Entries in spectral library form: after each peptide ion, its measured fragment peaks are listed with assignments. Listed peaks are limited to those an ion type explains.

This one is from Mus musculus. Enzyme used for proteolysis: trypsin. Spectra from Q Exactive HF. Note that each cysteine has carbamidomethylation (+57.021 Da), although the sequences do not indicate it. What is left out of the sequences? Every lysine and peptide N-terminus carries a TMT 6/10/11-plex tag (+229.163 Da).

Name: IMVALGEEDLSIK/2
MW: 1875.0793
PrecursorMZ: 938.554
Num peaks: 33
102.055 4 immonium E
171.113 2 internal VA
187.072 5 internal GE
201.124 2 internal LS
230.170 100 whole tag
231.116 2 internal MV
302.153 3 internal MVA
315.260 26 a(1)
343.254 45 b(1)
376.276 49 y(1)
431.140 2 internal GEED
446.301 5 a(2)
474.296 50 b(2)
489.361 16 y(2)
545.370 9 a(3)
573.364 32 b(3)
576.393 17 y(3)
616.407 3 a(4)
644.401 33 b(4)
689.477 18 y(4)
729.491 3 a(5)
757.486 12 b(5)
804.507 5 y(5)
814.511 7 b(6)
933.548 4 y(6)
943.551 5 b(7)
1044.583 2 y(7)-H2O
1072.591 3 b(8)
1119.613 10 y(8)
1187.619 12 b(9)
1232.692 4 y(9)
1300.703 2 b(10)
1303.733 5 y(10)
P(correct): 0.99

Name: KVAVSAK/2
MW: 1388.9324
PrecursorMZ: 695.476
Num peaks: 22
230.170 100 whole tag
344.214 2 y(5)-NH3²⁺
376.276 23 y(1)
429.304 3 y(2)-H2O
447.313 8 y(2)
534.345 18 y(3)
559.434 12 a(1)
587.429 38 b(1)
633.415 9 y(4)
658.503 6 a(2)
686.500 15 b(2)
704.452 16 y(5)
729.543 4 a(3)
757.535 24 b(3)
785.511 2 y(6)-H2O
803.520 16 y(6)
828.610 6 a(4)
856.605 18 b(4)
915.638 2 a(5)
943.634 10 b(5)
986.676 3 a(6)
1014.672 4 b(6)
P(correct): 0.99

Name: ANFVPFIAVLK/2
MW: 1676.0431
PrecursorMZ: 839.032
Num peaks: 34
120.081 9 immonium F
217.134 12 internal PF-CO
230.171 76 whole tag
234.124 3 internal NF-CO
245.129 22 internal PF
261.160 2 internal FI
262.119 3 internal NF
273.213 15 a(1)
301.208 22 b(1)
358.213 19 internal PFI
376.276 44 y(1)
387.257 7 a(2)
415.251 61 b(2)
429.250 24 internal PFIA
489.361 37 y(2)
500.326 4 y(7)-NH3²⁺
528.319 10 internal PFIAV
534.325 78 a(3)
562.320 100 b(3)
588.429 20 y(3)
633.393 29 a(4)
644.364 2 b(4)-NH3
659.467 22 y(4)
661.389 65 b(4)
758.438 2 b(5)
772.551 8 y(5)
877.518 3 a(6)
905.510 13 b(6)
919.618 3 y(6)
990.600 3 a(7)
1016.673 40 y(7)
1018.593 5 b(7)
1089.632 6 b(8)
1115.741 3 y(8)
P(correct): 0.99

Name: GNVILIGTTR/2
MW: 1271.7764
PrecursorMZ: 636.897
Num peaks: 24
112.088 6 immonium R-NH3
158.093 13 y(1)-NH3
175.119 35 y(1)
230.171 100 whole tag
259.141 9 y(2)-NH3
259.197 5 a(1)
276.167 4 y(2)
287.192 8 b(1)
327.203 5 internal NVI
373.240 5 a(2)
401.235 21 b(2)
417.211 5 y(4)-NH3
434.238 7 y(4)
472.307 23 a(3)
500.304 43 b(3)
547.321 6 y(5)
585.396 7 a(4)
613.388 50 b(4)
628.384 4 p-NH3²⁺
660.402 7 y(6)
726.472 34 b(5)
773.489 8 y(7)
839.560 7 b(6)
896.578 4 b(7)
P(correct): 0.99